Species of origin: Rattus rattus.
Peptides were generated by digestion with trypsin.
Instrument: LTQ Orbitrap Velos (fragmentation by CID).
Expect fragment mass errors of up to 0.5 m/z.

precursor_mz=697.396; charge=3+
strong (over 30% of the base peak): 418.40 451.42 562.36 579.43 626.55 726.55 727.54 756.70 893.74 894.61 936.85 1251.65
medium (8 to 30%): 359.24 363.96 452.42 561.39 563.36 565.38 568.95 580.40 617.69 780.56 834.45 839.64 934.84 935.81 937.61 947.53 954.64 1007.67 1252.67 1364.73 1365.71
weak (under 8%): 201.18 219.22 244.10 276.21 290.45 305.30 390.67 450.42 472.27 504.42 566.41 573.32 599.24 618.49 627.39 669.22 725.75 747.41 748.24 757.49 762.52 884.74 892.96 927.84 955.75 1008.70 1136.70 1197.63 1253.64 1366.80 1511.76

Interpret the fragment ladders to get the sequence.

The precursor, m/z 697.396 with charge state 3+, has neutral mass 2089.166 Da.

The y ions, taken from the C-terminus, build up from water plus a proton (19.018):
y1 451.42: +432.40 = K(+304.21)
y2 579.43: +128.01 = Q
y3 726.55: +147.12 = F
y4 839.64: +113.09 = L/I
y5 954.64: +115.00 = D
y7 1197.63: +242.99 = perhaps D + Q, or E + N, or G + W, or R + S (order unknown)
Gap between the last y ion and the whole peptide (MH+): 892.54 = perhaps K(+304.21) + R, after taking off the terminal +304.21 (order unknown)

For the b series, read from the N-terminus and start from a proton (1.007):
b1 418.40: +417.39 = L/I with the terminal +304.21
b2 565.38: +146.98 = F
b4 780.56: +215.18 = perhaps N + T, or Q + S (order unknown)
b5 893.74: +113.18 = L/I
b6 1007.67: +113.93 = N
b7 1136.70: +129.03 = E
b8 1251.65: +114.95 = D
b9 1364.73: +113.08 = L/I
b10 1511.76: +147.03 = F
Step from the last b ion to MH+ less water: 560.40 = perhaps K(+304.21) + Q (order unknown)

Together the steps give [iTRAQ8plex]-LF<215.18>LNEDLFQK[iTRAQ8plex], with each open stretch written as its mass. I and L are not distinguished.

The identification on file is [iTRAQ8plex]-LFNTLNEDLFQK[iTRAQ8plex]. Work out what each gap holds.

NT weighs 215.091, for the gap of 215.18.
Calculated mass 2089.167 Da; observed 2089.166 Da.

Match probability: 99%
Ions assigned: 290.45: y(2)++; 363.96: y(3)++; 418.40: b(1); 451.42: y(1); 452.42: y(1) 13C; 504.42: b(6)++; 561.39: y(2)-H2O; 565.38: b(2); 566.41: b(2) 13C; 568.95: b(7)++; 579.43: y(2); 580.40: y(2) 13C; 617.69: b(8)-H2O++; 626.55: b(8)++; 726.55: y(3); 727.54: y(3) 13C; 747.41: b(10)-H2O++; 756.70: b(10)++; 762.52: b(4)-H2O; 780.56: b(4); 839.64: y(4); 893.74: b(5); 894.61: b(5) 13C; 954.64: y(5); 955.75: y(5) 13C; 1007.67: b(6); 1008.70: b(6) 13C; 1136.70: b(7); 1197.63: y(7); 1251.65: b(8); 1252.67: b(8) 13C; 1364.73: b(9); 1365.71: b(9) 13C; 1511.76: b(10)